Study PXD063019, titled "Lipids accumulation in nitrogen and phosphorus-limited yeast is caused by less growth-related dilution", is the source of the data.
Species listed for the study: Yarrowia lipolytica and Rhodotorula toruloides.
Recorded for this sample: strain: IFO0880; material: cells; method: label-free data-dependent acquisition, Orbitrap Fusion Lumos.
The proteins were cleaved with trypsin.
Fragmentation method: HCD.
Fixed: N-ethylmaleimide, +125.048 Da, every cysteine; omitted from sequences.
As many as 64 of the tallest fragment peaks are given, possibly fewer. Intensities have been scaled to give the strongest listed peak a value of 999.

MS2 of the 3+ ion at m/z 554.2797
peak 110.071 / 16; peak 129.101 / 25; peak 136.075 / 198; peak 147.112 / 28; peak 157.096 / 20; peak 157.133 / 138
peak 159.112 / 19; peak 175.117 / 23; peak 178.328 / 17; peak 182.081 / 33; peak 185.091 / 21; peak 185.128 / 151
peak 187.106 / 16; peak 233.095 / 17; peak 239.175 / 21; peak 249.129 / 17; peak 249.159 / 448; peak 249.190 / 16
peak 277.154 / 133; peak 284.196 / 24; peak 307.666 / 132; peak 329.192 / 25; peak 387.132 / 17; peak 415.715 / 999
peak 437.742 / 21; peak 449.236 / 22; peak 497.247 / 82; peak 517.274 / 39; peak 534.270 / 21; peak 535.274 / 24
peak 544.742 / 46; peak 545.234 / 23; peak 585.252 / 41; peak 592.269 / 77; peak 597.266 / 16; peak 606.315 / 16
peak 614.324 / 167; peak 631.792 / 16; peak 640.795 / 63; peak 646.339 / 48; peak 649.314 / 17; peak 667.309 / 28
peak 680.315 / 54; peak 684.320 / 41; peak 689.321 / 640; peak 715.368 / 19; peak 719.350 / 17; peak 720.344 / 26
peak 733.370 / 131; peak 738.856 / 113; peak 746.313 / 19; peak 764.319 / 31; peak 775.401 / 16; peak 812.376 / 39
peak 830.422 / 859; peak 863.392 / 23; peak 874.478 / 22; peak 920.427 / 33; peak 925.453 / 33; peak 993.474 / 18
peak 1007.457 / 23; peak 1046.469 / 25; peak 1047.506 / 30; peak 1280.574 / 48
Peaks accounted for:
110.071 immonium H
157.133 a2
175.117 y1
185.128 b2
284.196 b3
307.666 y6++
329.192 y3
517.274 y5
592.269 y11++
614.324 y6
631.792 y12-H2O++
640.795 y12++
680.315 y13-H2O++
689.321 y13++
715.368 y7
738.856 y14++
1046.469 y10
1047.506 b10
1280.574 y12
Peptide candidates:
1. ALVPPHDDTTPTSPGR, probability 99%
Chemical formula: C71H113N21O25; Calculated mass: 1659.8216 Da; Precursor mass error: -2.6 ppm; Matched intensity: 32%; Cleavage: one end was not made by the enzyme; Order not shown by the fragments: A1-L2, D7-T9, T12-S13, P14-G15